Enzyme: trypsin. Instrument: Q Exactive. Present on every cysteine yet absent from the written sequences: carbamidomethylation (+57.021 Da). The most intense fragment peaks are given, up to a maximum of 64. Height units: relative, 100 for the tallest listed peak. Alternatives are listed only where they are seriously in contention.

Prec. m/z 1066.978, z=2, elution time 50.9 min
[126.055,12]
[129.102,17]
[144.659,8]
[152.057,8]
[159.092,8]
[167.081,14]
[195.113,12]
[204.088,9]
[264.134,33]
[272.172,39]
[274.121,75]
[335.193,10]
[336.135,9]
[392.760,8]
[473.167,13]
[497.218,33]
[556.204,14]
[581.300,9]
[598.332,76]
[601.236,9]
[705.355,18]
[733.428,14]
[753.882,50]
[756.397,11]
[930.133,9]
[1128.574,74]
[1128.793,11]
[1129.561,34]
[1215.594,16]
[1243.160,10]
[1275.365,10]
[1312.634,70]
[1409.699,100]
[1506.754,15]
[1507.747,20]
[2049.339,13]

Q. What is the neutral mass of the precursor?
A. Mass (neutral) 2131.941 Da, computed as (m/z − 1.00728) × 2.

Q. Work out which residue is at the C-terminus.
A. Arginine (R).

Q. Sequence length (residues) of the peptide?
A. Peptide length = 19 residues.

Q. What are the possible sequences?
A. LCWS[Phospho]PPPSPSSTSAPQTPR
Confidence: 99%

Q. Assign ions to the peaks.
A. immonium W (159.092); internal-PP (195.113); y2 (272.172); b2 (274.121); y5-NH3 (581.300); y5 (598.332); y14^2 (705.355); y15^2 (753.882); y7 (756.397); y11 (1128.574); y12 (1215.594); y13 (1312.634); y14 (1409.699); y15 (1506.754); y15 M+1 (1507.747)

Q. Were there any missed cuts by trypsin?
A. Missed cleavages: none.

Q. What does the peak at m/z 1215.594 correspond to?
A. The peak at m/z 1215.594 belongs to y12, i.e. the last 12 residues (SPSSTSAPQTPR), charge 1+.